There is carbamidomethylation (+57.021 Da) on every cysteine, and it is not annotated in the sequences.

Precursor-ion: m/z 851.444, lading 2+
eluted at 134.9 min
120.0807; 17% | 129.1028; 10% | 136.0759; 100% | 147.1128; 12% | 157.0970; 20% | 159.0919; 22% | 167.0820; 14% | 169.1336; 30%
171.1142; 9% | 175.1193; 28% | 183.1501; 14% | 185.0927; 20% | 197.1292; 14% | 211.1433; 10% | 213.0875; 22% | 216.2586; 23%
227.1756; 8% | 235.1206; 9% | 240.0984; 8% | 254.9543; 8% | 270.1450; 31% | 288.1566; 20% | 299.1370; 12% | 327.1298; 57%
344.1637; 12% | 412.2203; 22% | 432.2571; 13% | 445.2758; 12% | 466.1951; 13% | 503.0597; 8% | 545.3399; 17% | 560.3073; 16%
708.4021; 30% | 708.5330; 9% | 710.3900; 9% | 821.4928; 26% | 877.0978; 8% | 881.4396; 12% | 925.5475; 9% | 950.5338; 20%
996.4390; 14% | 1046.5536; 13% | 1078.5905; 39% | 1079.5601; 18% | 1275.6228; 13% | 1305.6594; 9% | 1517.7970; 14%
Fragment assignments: 175.1193 (y1 +R), 432.2571 (y4 +GSL), 545.3399 (y5 +L), 708.4021 (y6 +Y), 821.4928 (y7 +L), 950.5338 (y8 +E), 1078.5905 (y9 +Q), 1517.7970 (y13), 185.0927 (b2 +PS), 167.0820 (b2-H2O), 157.0970 (a2), 327.1298 (internal PDN), 136.0759 (imm(Y))
Top hit: PSPDNIQELYLGSLR, probability 0.99
Mods: none | Molecular formula: C75H120N20O25 | Source protein: Glycine--tRNA ligase alpha subunit (glyQ, B4EZ94) | Position in protein: 89-103 | Observed mass: 1700.873 Da | Residues the ladder does not order: P1-S2, P3-I6, G12-L14

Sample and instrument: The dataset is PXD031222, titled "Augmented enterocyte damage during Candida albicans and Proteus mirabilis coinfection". The study's record names Candida albicans and Proteus mirabilis HI4320. Pellets were bead-beaten in SDS lysis buffer; supernatants were concentrated on C4 SPE. Proteins were reduced, alkylated, acetone-precipitated and digested with trypsin/LysC. Nano-LC on a 50 cm C18 column, positive ESI, Q Exactive HF data-dependent Top15 HCD, label-free. Sample conditions: strain: HI4320; medium: KBM cell culture medium; treatment: none (unconditioned medium); time: 5 h. The digest was prepared with trypsin. Data were collected on Q Exactive HF.